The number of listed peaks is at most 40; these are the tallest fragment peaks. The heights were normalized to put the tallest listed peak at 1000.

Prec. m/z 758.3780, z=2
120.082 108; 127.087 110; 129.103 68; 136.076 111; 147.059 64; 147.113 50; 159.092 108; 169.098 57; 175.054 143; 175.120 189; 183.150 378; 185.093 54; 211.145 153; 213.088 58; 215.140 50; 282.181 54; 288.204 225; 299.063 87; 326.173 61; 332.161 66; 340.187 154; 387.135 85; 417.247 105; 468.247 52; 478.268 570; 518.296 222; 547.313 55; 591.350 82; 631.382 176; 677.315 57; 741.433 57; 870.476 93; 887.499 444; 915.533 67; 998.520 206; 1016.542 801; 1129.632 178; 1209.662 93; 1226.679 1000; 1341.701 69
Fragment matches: 175.120 [y1], 288.204 [y2], 417.247 [y3], 518.296 [y4], 631.382 [y5], 887.499 [y7], 1016.542 [y8], 1129.632 [y9], 1226.679 [y10], 1341.701 [y11], 175.054 [b1], 387.135 [b3], 741.433 [y6-H2O], 870.476 [y7-NH3], 1209.662 [y10-NH3], 147.059 [a1], 183.150 [internal PI-CO], 185.093 [internal DP-CO], 211.145 [internal PI], 213.088 [internal DP], 215.140 [internal LT], 326.173 [internal DPI], 340.187 [internal PIE], 468.247 [internal PIEQ]
Likeliest peptide: (carb)-MDPIEQQLTELR (90%)
PTMs: carbamylation on the N-terminus; Error: +1.0 ppm; Intensity explained: 73%; Bonds covered: 10 of 11; Taxon: Enterobacter cloacae; Measured neutral mass: 1514.741 Da; Residues the ladder does not order: none

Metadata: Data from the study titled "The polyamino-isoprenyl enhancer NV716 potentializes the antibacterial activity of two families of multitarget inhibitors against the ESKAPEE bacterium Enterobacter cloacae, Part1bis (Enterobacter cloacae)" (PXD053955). The sample comes from Enterobacter cloacae. Proteolysis: trypsin. Spectrometer: Q Exactive Plus. Fragments with a clear isotope pattern were recalculated as singly charged ions.